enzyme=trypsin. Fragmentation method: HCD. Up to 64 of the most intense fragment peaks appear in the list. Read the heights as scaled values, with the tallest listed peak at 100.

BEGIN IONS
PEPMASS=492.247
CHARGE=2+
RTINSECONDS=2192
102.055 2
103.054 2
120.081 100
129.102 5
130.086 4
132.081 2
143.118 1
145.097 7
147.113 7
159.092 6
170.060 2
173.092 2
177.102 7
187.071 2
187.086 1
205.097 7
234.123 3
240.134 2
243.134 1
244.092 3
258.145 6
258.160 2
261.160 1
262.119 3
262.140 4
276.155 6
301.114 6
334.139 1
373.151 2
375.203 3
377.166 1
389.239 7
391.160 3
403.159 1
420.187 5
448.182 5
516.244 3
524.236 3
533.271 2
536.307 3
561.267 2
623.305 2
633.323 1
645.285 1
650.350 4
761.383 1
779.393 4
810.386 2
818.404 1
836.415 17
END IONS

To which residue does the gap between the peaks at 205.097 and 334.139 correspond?
The spacing of 129.042 matches glutamine (Q) with deamidation, whose residue mass is 129.043.

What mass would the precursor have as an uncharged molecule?
Computed: 982.479 Da. Method: (m/z − 1.00728) × 2.

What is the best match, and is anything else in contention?
FGQ[Deamidated]NFLEK
Confidence: 0.99

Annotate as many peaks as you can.
imm. E at 102.055, imm. F at 120.081, y1-H2O at 129.102, y1-NH3 at 130.086, y1 at 147.113, a2 at 177.102, int. GQ[Deamidated] at 187.071, b2-H2O at 187.086, b2 at 205.097, int. NF-CO at 234.123, int. LE at 243.134, int. Q[Deamidated]N at 244.092, y2-H2O at 258.145, int. FL at 261.160, int. NF at 262.119, y2 at 276.155, int. GQ[Deamidated]N at 301.114, b3 at 334.139, int. NFL at 375.203, y3 at 389.239, int. Q[Deamidated]NF at 391.160, a4 at 420.187, b4 at 448.182, y4 at 536.307, y5-NH3 at 633.323, y5 at 650.350, y6-H2O at 761.383, y6 at 779.393, y7-H2O at 818.404, y7 at 836.415

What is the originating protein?
Sarcalumenin (SRL, Q86TD4), residues 165 to 172.

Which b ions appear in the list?
b2, b3 and b4.

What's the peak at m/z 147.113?
The ion at m/z 147.113 is y1, corresponding to the last residue (K), charge 1+.

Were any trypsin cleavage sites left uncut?
There are none.